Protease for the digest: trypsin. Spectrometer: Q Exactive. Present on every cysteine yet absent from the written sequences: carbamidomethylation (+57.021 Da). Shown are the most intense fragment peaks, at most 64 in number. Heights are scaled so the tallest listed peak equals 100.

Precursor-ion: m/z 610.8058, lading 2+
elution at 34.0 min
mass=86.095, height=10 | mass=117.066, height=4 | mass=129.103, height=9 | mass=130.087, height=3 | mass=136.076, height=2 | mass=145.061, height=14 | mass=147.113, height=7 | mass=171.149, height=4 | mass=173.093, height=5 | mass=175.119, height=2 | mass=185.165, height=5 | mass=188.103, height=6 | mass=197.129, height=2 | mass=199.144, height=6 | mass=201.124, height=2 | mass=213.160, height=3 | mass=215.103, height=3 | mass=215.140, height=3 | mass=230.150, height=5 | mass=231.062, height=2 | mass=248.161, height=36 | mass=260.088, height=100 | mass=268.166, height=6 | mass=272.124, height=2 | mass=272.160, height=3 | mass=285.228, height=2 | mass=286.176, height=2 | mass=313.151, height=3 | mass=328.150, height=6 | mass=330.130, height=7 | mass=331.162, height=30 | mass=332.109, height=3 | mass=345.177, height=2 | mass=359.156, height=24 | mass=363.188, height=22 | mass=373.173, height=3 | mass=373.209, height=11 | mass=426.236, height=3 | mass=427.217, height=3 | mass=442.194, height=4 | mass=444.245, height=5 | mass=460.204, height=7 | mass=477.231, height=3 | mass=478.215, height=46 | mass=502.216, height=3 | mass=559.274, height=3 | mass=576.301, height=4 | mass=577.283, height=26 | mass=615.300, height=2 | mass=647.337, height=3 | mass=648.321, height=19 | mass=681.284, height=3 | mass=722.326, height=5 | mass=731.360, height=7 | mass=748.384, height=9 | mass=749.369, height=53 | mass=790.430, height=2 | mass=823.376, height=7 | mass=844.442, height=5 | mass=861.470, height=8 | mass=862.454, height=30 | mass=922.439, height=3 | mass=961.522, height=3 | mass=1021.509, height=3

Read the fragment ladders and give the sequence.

Given a precursor m/z of 610.8058 and a charge of 2+, the neutral mass equals 1219.597 Da.

Here is the y series, read from the C-terminus and starting from water plus a proton (19.018):
y1 147.113: +128.095 = K
y2 248.161: +101.048 = T
y3 363.188: +115.027 = D
y4 478.215: +115.027 = a gap consistent with D
y5 577.283: +99.068 = V
y6 648.321: +71.038 = A
y7 749.369: +101.048 = T
y8 862.454: +113.085 = L/I
y9 961.522: +99.068 = V
Spacing between the final y ion and MH+: 259.08 = possibly C(+57.02) + V, or M + Q

Here is the b series, read from the N-terminus and starting from a proton (1.007):
b2 145.061: +144.054 = possibly G + S
b3 260.088: +115.027 = D
b4 359.156: +99.068 = V

Putting the steps together: [144.054 Da]DVLTAV[115.027 Da]DTK. This is not a full sequence. Leu and Ile weigh the same, so both are written L.

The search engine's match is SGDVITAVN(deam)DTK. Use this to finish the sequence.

144.054: SG, 144.053 by calculation
115.027: N(deam), 115.027 by calculation
Total: 1219.593 Da calculated, 1219.597 Da from the precursor.

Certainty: 0.98
Fragment annotation: {"86.095": "L/I immonium", "117.066": "a(2)", "129.103": "y(1)-H2O", "130.087": "y(1)-NH3", "145.061": "b(2)", "147.113": "y(1)", "173.093": "int. TA", "185.165": "int. VI-CO", "197.129": "int. IT-H2O", "213.160": "int. VI", "215.103": "int. DV", "215.140": "int. IT", "230.150": "y(2)-H2O", "231.062": "int. N(deam)D", "248.161": "y(2)", "260.088": "b(3)", "268.166": "int. ITA-H2O", "272.124": "int. GDV", "272.160": "int. TAV", "286.176": "int. ITA", "330.130": "int. VN(deam)D", "331.162": "a(4)", "332.109": "int. N(deam)DT", "345.177": "y(3)-H2O", "359.156": "b(4)", "363.188": "y(3)", "460.204": "y(4)-H2O", "478.215": "y(4)", "559.274": "y(5)-H2O", "577.283": "y(5)", "648.321": "y(6)", "731.360": "y(7)-H2O", "749.369": "y(7)", "844.442": "y(8)-H2O", "862.454": "y(8)", "961.522": "y(9)"}